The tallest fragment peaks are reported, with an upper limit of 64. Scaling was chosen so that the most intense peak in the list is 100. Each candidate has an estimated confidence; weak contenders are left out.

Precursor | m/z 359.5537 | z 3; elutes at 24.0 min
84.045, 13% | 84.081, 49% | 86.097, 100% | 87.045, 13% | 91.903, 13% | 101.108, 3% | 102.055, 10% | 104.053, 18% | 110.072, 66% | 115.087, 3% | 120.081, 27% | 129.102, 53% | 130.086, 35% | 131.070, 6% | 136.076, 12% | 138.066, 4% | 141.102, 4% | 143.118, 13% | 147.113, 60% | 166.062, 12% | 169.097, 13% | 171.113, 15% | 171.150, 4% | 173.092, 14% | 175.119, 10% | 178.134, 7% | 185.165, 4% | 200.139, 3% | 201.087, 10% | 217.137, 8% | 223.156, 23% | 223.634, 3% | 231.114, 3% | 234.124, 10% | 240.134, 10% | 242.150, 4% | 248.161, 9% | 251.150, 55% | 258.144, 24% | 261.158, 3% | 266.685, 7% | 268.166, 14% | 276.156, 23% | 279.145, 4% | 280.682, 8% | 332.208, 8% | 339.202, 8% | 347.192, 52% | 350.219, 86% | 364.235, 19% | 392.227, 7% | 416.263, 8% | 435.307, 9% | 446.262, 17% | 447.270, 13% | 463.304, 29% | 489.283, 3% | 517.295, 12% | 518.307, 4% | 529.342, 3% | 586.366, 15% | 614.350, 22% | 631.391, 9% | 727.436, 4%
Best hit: VLHLPAVAEK
Probability: 99%
Mods: none; Elemental formula: C50H85N13O13; Calculated monoisotopic mass: 1075.6390 Da; Precursor mass error: +0.3 ppm; Cleavages seen: 7 of 9
Matched peaks:
84.045,immonium E-H2O
84.081,immonium K-NH3
86.097,immonium L/I
101.108,immonium K
102.055,immonium E
110.072,immonium H
129.102,y1-H2O
130.086,y1-NH3
141.102,int. PA-CO
143.118,int. AV-CO
147.113,y1
169.097,int. PA
171.113,int. AV
173.092,int. AE-CO
185.165,a2
201.087,int. AE
223.156,int. LH-CO
223.634,y4++
242.150,int. AVA
251.150,int. LH
258.144,y2-H2O
268.166,int. PAV
276.156,y2
280.682,b5++
332.208,b3-H2O
339.202,int. PAVA
347.192,y3
350.219,b3
364.235,int. LHL
435.307,a4
446.262,y4
463.304,b4
517.295,y5
614.350,y6
631.391,b6
727.436,y7

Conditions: The digesting enzyme was trypsin. Instrument: Q Exactive HF; fragmentation: HCD.